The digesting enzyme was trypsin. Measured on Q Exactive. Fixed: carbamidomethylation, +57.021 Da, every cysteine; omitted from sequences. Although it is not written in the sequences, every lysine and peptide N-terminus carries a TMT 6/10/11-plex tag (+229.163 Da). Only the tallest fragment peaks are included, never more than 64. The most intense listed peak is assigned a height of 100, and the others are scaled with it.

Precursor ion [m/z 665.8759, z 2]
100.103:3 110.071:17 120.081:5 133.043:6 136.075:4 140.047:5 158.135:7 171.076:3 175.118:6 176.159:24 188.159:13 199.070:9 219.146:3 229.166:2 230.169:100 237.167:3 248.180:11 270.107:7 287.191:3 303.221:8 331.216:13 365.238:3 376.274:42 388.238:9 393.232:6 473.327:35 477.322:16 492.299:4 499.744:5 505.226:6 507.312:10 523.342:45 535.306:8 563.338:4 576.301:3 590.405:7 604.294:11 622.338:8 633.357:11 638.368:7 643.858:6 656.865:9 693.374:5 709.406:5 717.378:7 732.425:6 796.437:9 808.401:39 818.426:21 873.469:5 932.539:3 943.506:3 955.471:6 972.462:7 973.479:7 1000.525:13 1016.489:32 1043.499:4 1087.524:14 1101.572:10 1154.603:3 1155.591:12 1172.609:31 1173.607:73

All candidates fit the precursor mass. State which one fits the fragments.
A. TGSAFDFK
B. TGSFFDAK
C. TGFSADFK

C = TGFSADFK. Count the b and y ions that match: 10 for A, 8 for B and 14 for C.

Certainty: high
Peak labels: [(230.169, "tag ion"), (523.342, "y2"), (376.274, "y1"), (808.401, "b6"), (331.216, "b1"), (1000.525, "y7"), (507.312, "a3"), (388.238, "b2"), (796.437, "y5"), (656.865, "prec-H2O^2+"), (535.306, "b3"), (622.338, "b4"), (303.221, "a1"), (638.368, "y3"), (955.471, "b7"), (120.081, "imm(F)"), (693.374, "b5"), (709.406, "y4"), (943.506, "y6")]